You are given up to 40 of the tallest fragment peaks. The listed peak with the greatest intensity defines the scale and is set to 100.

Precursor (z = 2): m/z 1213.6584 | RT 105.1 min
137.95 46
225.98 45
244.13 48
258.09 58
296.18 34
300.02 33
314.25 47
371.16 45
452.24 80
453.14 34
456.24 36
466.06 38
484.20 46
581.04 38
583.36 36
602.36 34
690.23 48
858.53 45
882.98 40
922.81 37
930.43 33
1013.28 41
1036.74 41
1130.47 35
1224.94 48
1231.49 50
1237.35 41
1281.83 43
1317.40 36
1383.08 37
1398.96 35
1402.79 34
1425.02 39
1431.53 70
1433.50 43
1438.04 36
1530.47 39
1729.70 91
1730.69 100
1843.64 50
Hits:
1) LLSVAVNPSGGTVTAQQLDTLWR: 90%
Calculated mass: 2425.2965 Da; Matched intensity: 40%; Cleavages seen: 8 of 22; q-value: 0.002; Observed mass: 2425.302 Da
Fragment ions: 1730.69 [y(16) 13C], 1729.70 [y(16)], 1431.53 [y(12)], 1843.64 [y(17)], 1231.49 [y(10)], 690.23 [y(5)], 314.25 [b(3)], 484.20 [b(5)], 466.06 [b(5)-H2O], 922.81 [y(17)++], 583.36 [b(6)], 456.24 [y(3)-H2O or a(5)], 1130.47 [y(9)], 296.18 [b(3)-H2O]

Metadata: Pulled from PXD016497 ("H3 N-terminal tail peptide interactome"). The sample derives from Xenopus laevis. The sample: material: egg extract; extract: biotinylated H3.3 N-terminal tail peptide pull-down, streptavidin beads. The proteins were cleaved with trypsin. Instrument = Orbitrap Fusion; fragmentation = HCD. MS2 resolution: low (0.5 m/z tolerance).